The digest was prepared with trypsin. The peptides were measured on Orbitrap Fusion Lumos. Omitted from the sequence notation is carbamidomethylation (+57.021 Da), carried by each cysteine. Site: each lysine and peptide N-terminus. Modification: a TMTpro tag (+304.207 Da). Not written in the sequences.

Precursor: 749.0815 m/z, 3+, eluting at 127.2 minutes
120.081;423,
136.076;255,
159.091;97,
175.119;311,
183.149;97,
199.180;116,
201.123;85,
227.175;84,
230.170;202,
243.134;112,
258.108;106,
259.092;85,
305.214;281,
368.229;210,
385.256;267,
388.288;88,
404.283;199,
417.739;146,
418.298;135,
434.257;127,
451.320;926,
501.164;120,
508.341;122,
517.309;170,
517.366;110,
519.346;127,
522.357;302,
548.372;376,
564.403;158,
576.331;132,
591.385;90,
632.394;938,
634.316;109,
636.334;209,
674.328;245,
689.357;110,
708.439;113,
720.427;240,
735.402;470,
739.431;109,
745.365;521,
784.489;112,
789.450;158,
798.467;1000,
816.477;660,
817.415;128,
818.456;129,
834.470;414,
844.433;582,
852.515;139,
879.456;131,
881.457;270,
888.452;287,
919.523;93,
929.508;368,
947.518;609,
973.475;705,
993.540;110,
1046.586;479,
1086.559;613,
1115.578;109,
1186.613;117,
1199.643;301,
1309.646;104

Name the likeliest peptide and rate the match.
VLDPSMVILEVACEPIR
Estimated probability: 99%

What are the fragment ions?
[(175.119, "y1"), (385.256, "y3"), (674.328, "y5"), (745.365, "y6"), (844.433, "y7"), (973.475, "y8"), (1086.559, "y9"), (1199.643, "y10"), (404.283, "b1"), (517.366, "b2"), (632.394, "b3"), (816.477, "b5"), (947.518, "b6"), (1046.586, "b7"), (368.229, "y3-NH3"), (798.467, "b5-H2O"), (929.508, "b6-H2O"), (919.523, "a6"), (199.180, "int. IL-CO"), (227.175, "int. IL"), (243.134, "int. LE"), (305.214, "intact tag")]

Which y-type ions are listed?
y1, y3, y5, y6, y7, y8, y9 and y10.

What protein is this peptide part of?
Anaphase-promoting complex subunit 2 (Anapc2, Q8BZQ7), residues 424 to 440.

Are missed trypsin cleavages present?
No site was missed.